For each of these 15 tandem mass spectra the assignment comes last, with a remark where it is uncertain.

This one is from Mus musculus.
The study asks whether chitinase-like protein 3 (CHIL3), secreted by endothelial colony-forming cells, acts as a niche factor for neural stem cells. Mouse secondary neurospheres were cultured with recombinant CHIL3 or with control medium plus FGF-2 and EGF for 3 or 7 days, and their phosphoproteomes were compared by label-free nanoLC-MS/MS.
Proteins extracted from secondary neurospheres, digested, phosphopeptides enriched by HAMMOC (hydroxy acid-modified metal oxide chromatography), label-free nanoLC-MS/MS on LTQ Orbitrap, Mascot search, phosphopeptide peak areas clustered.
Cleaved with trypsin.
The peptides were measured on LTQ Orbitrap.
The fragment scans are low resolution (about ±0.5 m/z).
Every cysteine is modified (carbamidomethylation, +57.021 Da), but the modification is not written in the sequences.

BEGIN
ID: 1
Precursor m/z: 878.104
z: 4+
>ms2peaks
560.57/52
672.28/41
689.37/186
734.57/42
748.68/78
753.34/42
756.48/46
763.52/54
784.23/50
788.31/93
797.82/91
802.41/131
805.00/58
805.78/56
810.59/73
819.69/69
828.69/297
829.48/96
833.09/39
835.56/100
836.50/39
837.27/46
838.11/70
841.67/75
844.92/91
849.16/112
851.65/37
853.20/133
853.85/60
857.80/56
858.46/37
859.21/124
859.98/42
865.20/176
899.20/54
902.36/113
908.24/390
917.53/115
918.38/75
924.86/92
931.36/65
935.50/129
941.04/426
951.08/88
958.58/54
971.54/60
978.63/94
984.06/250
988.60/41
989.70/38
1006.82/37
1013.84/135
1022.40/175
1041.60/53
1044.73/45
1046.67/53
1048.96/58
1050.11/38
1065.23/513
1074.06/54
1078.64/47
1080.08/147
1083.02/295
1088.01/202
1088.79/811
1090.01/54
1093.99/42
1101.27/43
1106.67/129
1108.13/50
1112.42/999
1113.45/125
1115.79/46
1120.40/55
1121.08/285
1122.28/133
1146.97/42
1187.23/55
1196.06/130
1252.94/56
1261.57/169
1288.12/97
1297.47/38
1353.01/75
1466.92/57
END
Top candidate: QQFHSKPADS[Phospho]DS[Phospho]DDDPLEAFMAEVEDQAAR
Conf.: 85%
Alternatives: QQFHS[Phospho]KPADS[Phospho]DSDDDPLEAFMAEVEDQAAR (confidence 5%); QQFHS[Phospho]KPADSDS[Phospho]DDDPLEAFMAEVEDQAAR (confidence 5%)
Positional isomers that this scan does not fully resolve.
Peak labels under the best match:
y6: 689.37
b13-H3PO4++: 753.34
b6: 756.48
y7: 788.31
b20+++: 797.82
b13++: 802.41
b7-H2O or b21-H2O+++: 835.56
b22+++: 865.20
b23+++ or b15-H2O++: 908.24
y8 or b15++: 917.53
b24+++: 941.04
y9: 988.60
b17++ or b9-NH3: 1022.40
b27+++: 1065.23
b28+++: 1088.79
b29+++: 1112.42
b20-H3PO4++: 1146.97
b20++: 1196.06
b21++: 1261.57
b22-H2O++: 1288.12

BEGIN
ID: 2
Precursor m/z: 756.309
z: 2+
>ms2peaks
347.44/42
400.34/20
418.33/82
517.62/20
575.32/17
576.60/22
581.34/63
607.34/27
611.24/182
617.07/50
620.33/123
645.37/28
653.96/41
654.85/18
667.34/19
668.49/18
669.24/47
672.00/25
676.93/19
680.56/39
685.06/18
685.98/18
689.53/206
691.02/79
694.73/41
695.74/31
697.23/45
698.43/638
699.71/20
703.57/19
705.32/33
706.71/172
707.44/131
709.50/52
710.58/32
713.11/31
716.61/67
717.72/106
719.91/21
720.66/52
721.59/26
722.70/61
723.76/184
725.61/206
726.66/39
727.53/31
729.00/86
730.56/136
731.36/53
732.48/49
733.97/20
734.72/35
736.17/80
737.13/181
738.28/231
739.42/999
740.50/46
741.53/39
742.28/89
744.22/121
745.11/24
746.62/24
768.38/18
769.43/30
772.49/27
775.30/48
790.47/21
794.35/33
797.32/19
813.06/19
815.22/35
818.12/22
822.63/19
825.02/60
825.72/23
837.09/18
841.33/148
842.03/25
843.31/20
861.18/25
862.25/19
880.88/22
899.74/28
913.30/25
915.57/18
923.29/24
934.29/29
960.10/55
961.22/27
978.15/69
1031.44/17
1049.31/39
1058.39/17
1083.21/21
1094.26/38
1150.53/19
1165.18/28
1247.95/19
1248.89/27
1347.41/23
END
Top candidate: SSSS[Phospho]CNDLYATVK
Conf.: 65%
Alternatives: SSS[Phospho]SCNDLYATVK (confidence 20%)
Positional isomers that this scan does not fully resolve.
Peak labels under the best match:
y4-H2O: 400.34
y4: 418.33
y5: 581.34
y11-H3PO4++: 620.33
prec-H3PO4++: 707.44
b7: 818.12
b8-H2O: 913.30
b9: 1094.26
b12-H2O: 1347.41

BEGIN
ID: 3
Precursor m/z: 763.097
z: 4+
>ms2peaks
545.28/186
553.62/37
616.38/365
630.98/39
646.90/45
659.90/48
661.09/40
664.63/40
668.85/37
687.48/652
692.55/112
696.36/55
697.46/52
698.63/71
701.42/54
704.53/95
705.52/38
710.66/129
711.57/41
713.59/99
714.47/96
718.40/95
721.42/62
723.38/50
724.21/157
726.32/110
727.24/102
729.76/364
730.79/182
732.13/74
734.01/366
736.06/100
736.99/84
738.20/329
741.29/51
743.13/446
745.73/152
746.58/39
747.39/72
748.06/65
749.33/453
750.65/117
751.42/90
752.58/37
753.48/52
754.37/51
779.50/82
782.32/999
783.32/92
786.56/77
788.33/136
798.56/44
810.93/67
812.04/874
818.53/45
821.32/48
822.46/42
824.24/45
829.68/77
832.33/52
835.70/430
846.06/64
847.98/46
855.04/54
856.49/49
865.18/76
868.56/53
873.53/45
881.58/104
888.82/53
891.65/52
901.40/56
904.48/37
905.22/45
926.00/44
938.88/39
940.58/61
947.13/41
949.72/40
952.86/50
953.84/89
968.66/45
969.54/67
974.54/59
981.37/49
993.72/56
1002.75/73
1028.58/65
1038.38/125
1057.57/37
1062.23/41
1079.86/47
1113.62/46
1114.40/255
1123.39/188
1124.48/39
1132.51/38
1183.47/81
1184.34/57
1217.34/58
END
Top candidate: AIS[Phospho]VRGDS[Phospho]EEVSGAEEEVATSVAAPTTVK
Conf.: 45%
Alternatives: AIS[Phospho]VRGDSEEVS[Phospho]GAEEEVATSVAAPTTVK (confidence 30%); AISVRGDS[Phospho]EEVS[Phospho]GAEEEVATSVAAPTTVK (confidence 25%)
Positional isomers that this scan does not fully resolve.
Peak labels under the best match:
y5: 545.28
y6: 616.38
y7: 687.48
b13++: 724.21
b7: 779.50
y8: 786.56
y9: 873.53
b17-H3PO4++: 904.48
b18-H3PO4++ or b17++: 953.84
y10: 974.54
b19++: 1038.38

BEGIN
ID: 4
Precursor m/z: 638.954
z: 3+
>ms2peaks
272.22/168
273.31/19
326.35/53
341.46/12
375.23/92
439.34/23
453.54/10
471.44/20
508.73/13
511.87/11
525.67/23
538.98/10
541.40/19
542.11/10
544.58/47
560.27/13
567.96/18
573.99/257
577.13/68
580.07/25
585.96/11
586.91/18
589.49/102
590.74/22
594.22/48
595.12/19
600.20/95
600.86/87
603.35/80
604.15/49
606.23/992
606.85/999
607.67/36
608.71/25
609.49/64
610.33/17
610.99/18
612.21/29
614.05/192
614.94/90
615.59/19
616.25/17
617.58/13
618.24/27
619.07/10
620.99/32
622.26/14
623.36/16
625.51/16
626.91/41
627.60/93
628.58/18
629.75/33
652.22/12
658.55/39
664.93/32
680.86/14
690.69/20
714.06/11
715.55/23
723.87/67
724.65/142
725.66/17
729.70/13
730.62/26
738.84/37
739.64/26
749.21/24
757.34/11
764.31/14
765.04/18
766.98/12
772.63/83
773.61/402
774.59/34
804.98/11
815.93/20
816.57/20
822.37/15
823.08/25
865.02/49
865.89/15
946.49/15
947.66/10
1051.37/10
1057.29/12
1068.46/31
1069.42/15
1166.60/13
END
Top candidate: SVGKVEPSSQS[Phospho]PGRS[Phospho]PR
Conf.: 50%
Alternatives: SVGKVEPS[Phospho]SQSPGRS[Phospho]PR (confidence 35%); SVGKVEPSS[Phospho]QSPGRS[Phospho]PR (confidence 10%)
Positional isomers that this scan does not fully resolve.
Peak labels under the best match:
y2: 272.22
y6-H3PO4++: 326.35
y6++: 375.23
b5: 471.44
b6: 600.20
y10-H2O++: 600.86
prec-H3PO4+++: 606.23
y11++: 658.55
b14++: 738.84
y6: 749.21
y13++: 772.63
b15-H3PO4++: 773.61
y15-H3PO4++: 815.93
y15++: 865.02
b11-H3PO4: 1068.46
b11-H3PO4 13C: 1069.42

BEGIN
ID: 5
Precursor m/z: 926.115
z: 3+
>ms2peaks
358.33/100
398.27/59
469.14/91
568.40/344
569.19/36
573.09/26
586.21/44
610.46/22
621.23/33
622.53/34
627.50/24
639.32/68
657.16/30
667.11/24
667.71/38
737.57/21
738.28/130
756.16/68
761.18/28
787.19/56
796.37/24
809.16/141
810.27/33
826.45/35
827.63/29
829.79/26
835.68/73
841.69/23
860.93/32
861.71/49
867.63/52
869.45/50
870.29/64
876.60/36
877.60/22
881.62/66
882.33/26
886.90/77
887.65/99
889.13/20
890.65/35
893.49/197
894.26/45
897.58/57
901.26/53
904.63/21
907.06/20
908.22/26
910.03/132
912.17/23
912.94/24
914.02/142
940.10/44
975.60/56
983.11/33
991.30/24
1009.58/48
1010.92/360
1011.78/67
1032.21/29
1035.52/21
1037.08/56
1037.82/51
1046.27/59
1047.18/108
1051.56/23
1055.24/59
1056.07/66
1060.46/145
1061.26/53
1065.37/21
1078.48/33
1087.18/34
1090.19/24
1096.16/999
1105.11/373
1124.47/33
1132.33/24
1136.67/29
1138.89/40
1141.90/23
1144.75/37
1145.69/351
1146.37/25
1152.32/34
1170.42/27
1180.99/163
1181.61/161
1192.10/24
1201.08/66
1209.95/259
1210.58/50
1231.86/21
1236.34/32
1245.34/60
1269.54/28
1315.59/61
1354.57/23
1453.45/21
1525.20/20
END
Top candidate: ESAQAVAVALS[Phospho]PKESSEDTEVPLPNK
Conf.: 95%
Peak labels:
y3: 358.33
b5-H2O: 469.14
y5: 568.40
b6: 586.21
b8-H2O: 738.28
y7: 796.37
prec-H3PO4+++: 893.49
y8: 897.58
y16-H2O++: 910.03
y17++: 975.60
b11-H3PO4: 1009.58
y18++: 1010.92
y20-H3PO4++ or b20-NH3++: 1047.18
y19++: 1060.46
y20++: 1096.16
b21++: 1105.11
y21++: 1145.69
y22++: 1180.99
b24-H3PO4++ or b23++: 1209.95
y23++: 1245.34

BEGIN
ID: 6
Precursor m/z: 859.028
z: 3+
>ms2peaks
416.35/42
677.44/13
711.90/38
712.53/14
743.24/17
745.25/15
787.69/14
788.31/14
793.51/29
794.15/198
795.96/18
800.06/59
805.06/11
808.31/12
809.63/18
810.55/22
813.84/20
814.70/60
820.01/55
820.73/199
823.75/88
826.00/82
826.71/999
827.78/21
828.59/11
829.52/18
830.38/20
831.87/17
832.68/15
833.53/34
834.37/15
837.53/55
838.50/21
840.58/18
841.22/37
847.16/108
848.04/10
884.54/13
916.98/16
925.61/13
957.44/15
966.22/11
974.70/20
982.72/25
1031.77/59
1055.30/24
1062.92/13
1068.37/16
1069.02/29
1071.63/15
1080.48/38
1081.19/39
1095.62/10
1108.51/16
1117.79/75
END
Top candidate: GRSDPYHATTGPLS[Phospho]PSKDCGS[Phospho]PK
Conf.: 95%
Peak labels:
b4: 416.35
b14-H3PO4++: 711.90
prec-H3PO4+++: 826.71
y9: 1055.30
y19++: 1080.48
b21-H3PO4++: 1117.79

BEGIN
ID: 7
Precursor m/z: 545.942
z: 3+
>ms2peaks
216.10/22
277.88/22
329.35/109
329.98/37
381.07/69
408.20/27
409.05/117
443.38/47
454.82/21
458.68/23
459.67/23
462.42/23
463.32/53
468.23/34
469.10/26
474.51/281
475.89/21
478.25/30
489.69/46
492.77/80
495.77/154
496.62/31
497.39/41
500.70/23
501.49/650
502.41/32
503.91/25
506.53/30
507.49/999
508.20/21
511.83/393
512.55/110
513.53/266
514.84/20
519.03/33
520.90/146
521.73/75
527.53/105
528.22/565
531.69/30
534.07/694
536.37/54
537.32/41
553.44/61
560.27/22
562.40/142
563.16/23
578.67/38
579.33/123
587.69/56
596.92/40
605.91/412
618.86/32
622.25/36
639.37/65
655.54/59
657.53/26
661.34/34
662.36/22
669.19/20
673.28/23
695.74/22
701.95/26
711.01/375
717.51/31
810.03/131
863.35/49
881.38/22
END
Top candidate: QSPISTPTS[Phospho]PGSLRK
Conf.: 80%
Alternatives: QSPISTPT[Phospho]SPGSLRK (confidence 10%); QSPIST[Phospho]PTSPGSLRK (confidence 5%)
Positional isomers that this scan does not fully resolve.
Peak labels under the best match:
b2: 216.10
y6++: 329.35
y13+++: 474.51
y9++: 511.83
y5: 560.27
y10++: 562.40
y11++: 605.91
y6: 657.53
y13++: 711.01
b9-H3PO4: 881.38

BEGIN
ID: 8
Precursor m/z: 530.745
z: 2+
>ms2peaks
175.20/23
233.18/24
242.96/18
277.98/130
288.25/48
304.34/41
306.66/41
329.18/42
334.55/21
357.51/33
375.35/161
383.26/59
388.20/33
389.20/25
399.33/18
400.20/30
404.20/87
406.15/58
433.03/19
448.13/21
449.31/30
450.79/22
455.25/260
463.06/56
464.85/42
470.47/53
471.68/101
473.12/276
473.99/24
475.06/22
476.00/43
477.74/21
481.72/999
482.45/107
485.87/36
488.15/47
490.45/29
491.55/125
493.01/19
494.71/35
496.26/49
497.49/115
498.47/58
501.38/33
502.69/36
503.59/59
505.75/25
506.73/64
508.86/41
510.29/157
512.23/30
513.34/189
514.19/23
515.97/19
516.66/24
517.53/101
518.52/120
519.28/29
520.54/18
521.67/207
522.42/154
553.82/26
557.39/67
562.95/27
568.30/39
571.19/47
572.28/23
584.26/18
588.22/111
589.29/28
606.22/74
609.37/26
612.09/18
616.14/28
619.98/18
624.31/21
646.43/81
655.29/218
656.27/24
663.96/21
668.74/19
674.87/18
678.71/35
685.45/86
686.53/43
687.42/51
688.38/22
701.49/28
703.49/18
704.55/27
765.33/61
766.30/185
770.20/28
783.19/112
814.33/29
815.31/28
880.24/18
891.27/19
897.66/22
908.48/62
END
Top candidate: YNQSIS[Phospho]LR
Conf.: 98%
Peak labels:
y1: 175.20
b2: 277.98
y2: 288.25
b3-H2O: 388.20
b3: 406.15
y3: 455.25
prec-H3PO4++: 481.72
prec-H2O++: 521.67
y5-H3PO4: 557.39
y4: 568.30
b5-H2O: 588.22
b5: 606.22
y5: 655.29
y5 13C: 656.27
y6-H3PO4: 685.45
y6-H3PO4 13C: 686.53
y6-H2O: 765.33
y6-NH3: 766.30
y6: 783.19

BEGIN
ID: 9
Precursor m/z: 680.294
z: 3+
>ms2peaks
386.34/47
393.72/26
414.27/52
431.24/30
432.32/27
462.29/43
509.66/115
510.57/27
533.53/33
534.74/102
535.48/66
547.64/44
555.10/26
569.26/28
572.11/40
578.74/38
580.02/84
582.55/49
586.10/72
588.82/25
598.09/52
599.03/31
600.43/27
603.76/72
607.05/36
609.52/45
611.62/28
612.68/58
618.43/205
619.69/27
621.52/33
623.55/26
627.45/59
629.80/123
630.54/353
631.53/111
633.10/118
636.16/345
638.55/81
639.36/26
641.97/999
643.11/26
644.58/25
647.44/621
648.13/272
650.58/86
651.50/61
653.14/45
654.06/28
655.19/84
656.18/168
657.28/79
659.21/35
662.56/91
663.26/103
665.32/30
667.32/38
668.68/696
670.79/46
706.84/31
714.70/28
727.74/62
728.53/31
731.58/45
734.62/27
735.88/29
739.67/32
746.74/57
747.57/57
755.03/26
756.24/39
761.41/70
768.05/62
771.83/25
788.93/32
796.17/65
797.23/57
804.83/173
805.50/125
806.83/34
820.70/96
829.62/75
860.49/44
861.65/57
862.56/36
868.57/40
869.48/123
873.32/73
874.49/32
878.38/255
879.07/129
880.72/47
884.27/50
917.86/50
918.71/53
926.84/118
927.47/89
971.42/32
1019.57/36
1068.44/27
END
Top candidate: WPFSGKTS[Phospho]PSSS[Phospho]PASLSR
Conf.: 75%
Alternatives: WPFSGKT[Phospho]SPSSS[Phospho]PASLSR (confidence 10%); WPFS[Phospho]GKTSPSSS[Phospho]PASLSR (confidence 5%); WPFSGKTS[Phospho]PSS[Phospho]SPASLSR (confidence 5%)
Positional isomers that this scan does not fully resolve.
Peak labels under the best match:
b3: 431.24
y4: 462.29
y10++ or b9++: 534.74
y11++ or y17+++: 618.43
y6: 630.54
y6 13C: 631.53
prec-H3PO4+++: 647.44
b12-H3PO4++: 656.18
y12++: 668.68
y15++: 804.83
y16-H2O++: 869.48
y16++: 878.38
y17++: 926.84

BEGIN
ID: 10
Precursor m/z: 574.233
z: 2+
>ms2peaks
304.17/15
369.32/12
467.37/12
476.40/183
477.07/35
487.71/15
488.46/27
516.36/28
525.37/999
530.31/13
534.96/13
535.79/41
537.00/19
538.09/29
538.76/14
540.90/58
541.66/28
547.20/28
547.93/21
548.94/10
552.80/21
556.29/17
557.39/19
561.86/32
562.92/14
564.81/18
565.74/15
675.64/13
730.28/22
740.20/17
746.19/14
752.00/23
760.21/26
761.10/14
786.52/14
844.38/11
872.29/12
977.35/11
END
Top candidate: RFSS[Phospho]LS[Phospho]YK
Conf.: 40%
Alternatives: RFS[Phospho]SLS[Phospho]YK (confidence 35%); RFSS[Phospho]LSY[Phospho]K (confidence 5%)
Positional isomers that this scan does not fully resolve.
Peak labels under the best match:
y3: 477.07
prec-H3PO4++: 525.37

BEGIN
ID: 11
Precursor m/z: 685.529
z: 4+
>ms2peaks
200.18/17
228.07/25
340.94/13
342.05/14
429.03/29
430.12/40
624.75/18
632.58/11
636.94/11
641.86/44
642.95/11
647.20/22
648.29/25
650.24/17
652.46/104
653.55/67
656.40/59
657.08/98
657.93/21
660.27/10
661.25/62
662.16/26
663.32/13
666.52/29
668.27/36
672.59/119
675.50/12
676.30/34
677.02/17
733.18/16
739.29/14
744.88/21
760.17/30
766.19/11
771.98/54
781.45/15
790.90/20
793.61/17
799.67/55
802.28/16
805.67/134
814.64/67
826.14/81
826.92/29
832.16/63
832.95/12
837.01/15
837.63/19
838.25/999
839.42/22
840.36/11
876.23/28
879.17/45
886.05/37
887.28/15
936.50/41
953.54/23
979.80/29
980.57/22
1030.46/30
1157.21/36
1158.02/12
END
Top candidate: NLAKPGVTSTS[Phospho]DS[Phospho]EDEDDQEGEKK
Conf.: 70%
Alternatives: NLAKPGVTST[Phospho]SDS[Phospho]EDEDDQEGEKK (confidence 15%); NLAKPGVTS[Phospho]TSDS[Phospho]EDEDDQEGEKK (confidence 10%)
Positional isomers that this scan does not fully resolve.
Peak labels under the best match:
b2: 228.07
a7: 652.46
y12++: 744.88
y22-H3PO4+++: 805.67
y22+++: 838.25
y14++: 886.05
y15++: 936.50
y16++: 979.80
y17++: 1030.46
y20++: 1157.21

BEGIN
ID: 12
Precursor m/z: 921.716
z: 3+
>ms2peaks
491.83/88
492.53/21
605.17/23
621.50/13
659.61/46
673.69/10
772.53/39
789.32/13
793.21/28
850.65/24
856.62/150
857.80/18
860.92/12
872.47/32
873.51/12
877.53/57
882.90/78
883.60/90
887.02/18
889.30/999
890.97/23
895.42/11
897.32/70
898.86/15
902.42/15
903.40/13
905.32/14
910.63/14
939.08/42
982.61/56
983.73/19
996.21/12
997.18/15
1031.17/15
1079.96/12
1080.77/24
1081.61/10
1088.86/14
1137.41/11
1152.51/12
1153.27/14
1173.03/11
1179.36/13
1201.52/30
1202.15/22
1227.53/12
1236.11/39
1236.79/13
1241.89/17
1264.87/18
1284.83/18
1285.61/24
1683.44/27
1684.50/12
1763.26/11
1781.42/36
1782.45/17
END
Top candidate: HGS[Phospho]GADS[Phospho]DYENTQSGDPLLGLEGKR
Conf.: 98%
Peak labels:
y9++: 491.83
b6: 605.17
y6: 659.61
y7: 772.53
y15++: 793.21
prec-H3PO4+++: 889.30
b17-H3PO4++: 890.97
y17++: 939.08
y9: 982.61
y9 13C: 983.73
y22++: 1201.52
y23-H3PO4++: 1236.11
b16-H3PO4: 1683.44
b16-H3PO4 13C: 1684.50
b16: 1781.42
b16 13C: 1782.45

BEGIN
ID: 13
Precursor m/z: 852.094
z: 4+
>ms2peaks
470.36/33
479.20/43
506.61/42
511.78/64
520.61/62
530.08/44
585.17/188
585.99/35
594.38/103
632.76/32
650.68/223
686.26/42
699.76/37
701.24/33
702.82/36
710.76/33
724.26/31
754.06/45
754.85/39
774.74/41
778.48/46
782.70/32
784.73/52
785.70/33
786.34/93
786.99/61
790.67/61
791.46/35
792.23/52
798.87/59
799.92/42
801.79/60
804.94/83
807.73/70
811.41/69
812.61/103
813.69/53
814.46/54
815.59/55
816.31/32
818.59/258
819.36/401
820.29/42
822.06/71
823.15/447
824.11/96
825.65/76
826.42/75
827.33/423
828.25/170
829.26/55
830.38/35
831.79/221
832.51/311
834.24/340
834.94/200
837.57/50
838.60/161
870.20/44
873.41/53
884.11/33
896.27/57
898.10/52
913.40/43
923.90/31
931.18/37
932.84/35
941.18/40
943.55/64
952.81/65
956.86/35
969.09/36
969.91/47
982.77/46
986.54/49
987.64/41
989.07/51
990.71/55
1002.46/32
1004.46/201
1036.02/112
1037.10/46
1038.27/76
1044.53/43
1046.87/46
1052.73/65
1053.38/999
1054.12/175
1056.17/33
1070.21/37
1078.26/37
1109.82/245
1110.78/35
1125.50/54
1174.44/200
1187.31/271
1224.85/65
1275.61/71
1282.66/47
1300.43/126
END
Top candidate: QADVADQQTTELPAENGETENQS[Phospho]PAS[Phospho]EEEK
Conf.: 75%
Alternatives: QADVADQQTTELPAENGET[Phospho]ENQS[Phospho]PASEEEK (confidence 5%); QADVADQQTTELPAENGET[Phospho]ENQSPAS[Phospho]EEEK (confidence 5%)
Positional isomers that this scan does not fully resolve.
Peak labels under the best match:
b11++: 594.38
b12++: 650.68
y13++: 819.36
prec-H3PO4++++: 827.33
y18-H3PO4++ or y17++: 1004.46
y8: 1036.02
y8 13C: 1037.10
y18++: 1053.38
y19++: 1109.82
y20++: 1174.44
b11: 1187.31
b12: 1300.43

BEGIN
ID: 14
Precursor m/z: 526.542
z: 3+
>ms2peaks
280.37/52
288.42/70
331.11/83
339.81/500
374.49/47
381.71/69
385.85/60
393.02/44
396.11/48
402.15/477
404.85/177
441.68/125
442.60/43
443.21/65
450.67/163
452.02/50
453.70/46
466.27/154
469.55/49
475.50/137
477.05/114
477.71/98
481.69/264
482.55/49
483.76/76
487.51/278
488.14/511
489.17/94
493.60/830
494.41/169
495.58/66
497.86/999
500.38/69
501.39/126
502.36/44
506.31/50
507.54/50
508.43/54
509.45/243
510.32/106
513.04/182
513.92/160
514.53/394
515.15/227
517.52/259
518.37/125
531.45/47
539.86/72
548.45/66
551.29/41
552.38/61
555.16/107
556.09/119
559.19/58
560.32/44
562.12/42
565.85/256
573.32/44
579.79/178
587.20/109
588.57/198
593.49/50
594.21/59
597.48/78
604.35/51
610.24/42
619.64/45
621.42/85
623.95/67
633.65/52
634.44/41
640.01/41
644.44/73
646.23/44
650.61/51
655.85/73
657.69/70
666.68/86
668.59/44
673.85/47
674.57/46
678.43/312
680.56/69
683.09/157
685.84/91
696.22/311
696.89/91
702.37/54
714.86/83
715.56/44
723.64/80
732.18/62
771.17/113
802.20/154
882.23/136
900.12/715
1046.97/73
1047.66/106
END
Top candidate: GSGTAS[Phospho]DDEFENLR
Conf.: 35%
Alternatives: GSGT[Phospho]ASDDEFENLR (confidence 30%); GS[Phospho]GTASDDEFENLR (confidence 30%)
Positional isomers that this scan does not fully resolve.
Peak labels under the best match:
y5++: 339.81
y3: 402.15
b9-H2O++: 441.68
b6-H3PO4: 443.21
b9++: 450.67
prec-H3PO4+++: 493.60
b10-H2O++: 515.15
b11-H2O++: 579.79
b11++: 588.57
y5: 678.43
b8: 771.17
b9-H3PO4: 802.20
b9-H2O: 882.23
b9: 900.12

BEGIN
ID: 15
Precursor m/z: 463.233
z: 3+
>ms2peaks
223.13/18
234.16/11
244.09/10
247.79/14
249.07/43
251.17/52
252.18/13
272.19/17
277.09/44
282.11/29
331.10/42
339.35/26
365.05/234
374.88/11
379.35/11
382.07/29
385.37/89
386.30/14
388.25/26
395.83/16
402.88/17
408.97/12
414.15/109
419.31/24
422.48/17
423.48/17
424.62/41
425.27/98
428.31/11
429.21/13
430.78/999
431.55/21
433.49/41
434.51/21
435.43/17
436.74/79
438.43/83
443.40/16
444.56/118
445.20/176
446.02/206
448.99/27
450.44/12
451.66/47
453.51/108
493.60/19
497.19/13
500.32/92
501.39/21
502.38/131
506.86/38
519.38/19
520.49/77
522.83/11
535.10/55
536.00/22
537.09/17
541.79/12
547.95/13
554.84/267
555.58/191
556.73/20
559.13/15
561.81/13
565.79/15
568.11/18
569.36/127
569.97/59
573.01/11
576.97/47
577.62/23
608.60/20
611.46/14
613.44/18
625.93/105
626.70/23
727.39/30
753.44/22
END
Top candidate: HLSRS[Phospho]NIDIPR
Conf.: 70%
Alternatives: HLS[Phospho]RSNIDIPR (confidence 30%)
Positional isomers that this scan does not fully resolve.
Peak labels under the best match:
b2: 251.17
b5-H3PO4++: 282.11
b6-H3PO4++: 339.35
y3: 385.37
y3 13C: 386.30
b6++: 388.25
prec-H3PO4+++: 430.78
b7++: 445.20
b8-H3PO4++: 453.51
y4: 500.32
y4 13C: 501.39
b8++: 502.38
y9-H3PO4++: 520.49
y9++: 569.36
y10-H3PO4++: 576.97
y10++: 625.93
y6: 727.39